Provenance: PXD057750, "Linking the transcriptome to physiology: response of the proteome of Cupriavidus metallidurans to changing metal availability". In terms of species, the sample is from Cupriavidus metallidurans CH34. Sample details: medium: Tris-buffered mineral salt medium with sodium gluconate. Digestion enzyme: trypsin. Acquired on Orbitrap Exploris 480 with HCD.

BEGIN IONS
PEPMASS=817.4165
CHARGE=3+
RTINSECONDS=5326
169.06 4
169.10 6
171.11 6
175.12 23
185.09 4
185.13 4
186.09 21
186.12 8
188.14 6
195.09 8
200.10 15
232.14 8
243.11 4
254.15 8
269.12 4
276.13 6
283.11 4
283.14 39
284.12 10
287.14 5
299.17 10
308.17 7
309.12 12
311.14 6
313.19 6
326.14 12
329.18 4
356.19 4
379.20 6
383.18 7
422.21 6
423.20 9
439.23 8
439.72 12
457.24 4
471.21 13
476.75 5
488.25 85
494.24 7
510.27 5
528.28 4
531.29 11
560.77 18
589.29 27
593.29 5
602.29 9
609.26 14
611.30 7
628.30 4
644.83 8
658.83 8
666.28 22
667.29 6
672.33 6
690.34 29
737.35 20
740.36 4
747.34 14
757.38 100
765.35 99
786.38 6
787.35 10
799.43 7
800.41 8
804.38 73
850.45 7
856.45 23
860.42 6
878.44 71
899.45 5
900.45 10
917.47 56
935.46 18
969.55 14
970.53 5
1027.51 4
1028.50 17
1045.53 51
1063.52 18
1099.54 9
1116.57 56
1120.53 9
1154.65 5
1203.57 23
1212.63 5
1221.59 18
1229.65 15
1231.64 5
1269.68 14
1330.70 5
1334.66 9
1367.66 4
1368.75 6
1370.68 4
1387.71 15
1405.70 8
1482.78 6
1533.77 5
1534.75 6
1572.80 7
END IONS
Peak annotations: 175.12: y1, 488.25: y4, 589.29: y5, 690.34: y6, 804.38: y7, 917.47: y8, 1045.53: y9, 1116.57: y10, 1229.65: y11, 1330.70: y12, 1387.71: y13, 1572.80: y15, 195.09: b2, 308.17: b3, 423.20: b4, 609.26: b6, 666.28: b7, 765.35: b8, 383.18: b8 2+, 878.44: b9, 439.72: b9 2+, 935.46: b10, 1063.52: b11, 1120.53: b12, 560.77: b12 2+, 1221.59: b13, 611.30: b13 2+, 1334.66: b14, 1405.70: b15, 1533.77: b16, 287.14: y2-NH3, 471.21: y4-NH3, 672.33: y6-H2O, 786.38: y7-H2O, 787.35: y7-NH3, 899.45: y8-H2O, 900.45: y8-NH3, 1028.50: y9-NH3, 1099.54: y10-NH3, 1370.68: y13-NH3, 747.34: b8-H2O, 860.42: b9-H2O, 1203.57: b13-H2O, 602.29: b13-H2O 2+, 658.83: b14-H2O 2+, 737.35: a8, 171.11: internal GL, 185.09: internal PS, 185.13: internal LA, 186.09: internal GQ, 200.10: internal AQ, 243.11: internal GQG, 299.17: internal IGQ, 313.19: internal LAQ, 329.18: internal LNT, 356.19: internal QLN
Best candidate: HGLDADGVIGQGTLAQLNTTPSER
Chance of being right: 0.99
Next best: -
PTMs: none
Calculated monoisotopic mass: 2449.2197 Da
Taxon: Cupriavidus metallidurans
Observed mass: 2449.228 Da
Residues whose order the peaks leave open: H1-G2, A5-D6, P21-E23